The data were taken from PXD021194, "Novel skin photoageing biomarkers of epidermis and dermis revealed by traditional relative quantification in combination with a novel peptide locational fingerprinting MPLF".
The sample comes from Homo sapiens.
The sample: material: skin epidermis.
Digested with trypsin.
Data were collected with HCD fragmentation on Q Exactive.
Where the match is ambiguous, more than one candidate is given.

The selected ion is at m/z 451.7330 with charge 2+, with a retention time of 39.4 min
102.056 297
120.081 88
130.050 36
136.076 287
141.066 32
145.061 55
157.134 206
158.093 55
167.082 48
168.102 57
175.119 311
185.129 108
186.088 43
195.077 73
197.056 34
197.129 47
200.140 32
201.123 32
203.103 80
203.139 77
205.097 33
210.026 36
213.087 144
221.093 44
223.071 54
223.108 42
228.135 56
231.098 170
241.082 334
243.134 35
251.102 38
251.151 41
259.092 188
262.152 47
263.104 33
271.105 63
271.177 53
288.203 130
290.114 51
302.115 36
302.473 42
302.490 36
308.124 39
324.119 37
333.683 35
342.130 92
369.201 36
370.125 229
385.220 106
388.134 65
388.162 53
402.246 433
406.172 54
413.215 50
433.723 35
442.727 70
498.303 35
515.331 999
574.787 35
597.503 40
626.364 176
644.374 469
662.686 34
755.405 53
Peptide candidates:
1. EEEVQLR: likely
What each peak is:
ion	m/z
y4	515.331
y5	644.374
b2-H2O	241.082
y1	175.119
a1	102.056
b3-H2O	370.125
b2	259.092
y5-H2O	626.364
a2	231.098
y2	288.203
prec-H2O++	442.727
b3	388.134
internal-VQ	228.135
y1-NH3	158.093
y6-H2O	755.405
y2-NH3	271.177
y4-NH3	498.303
internal-VQ-CO	200.140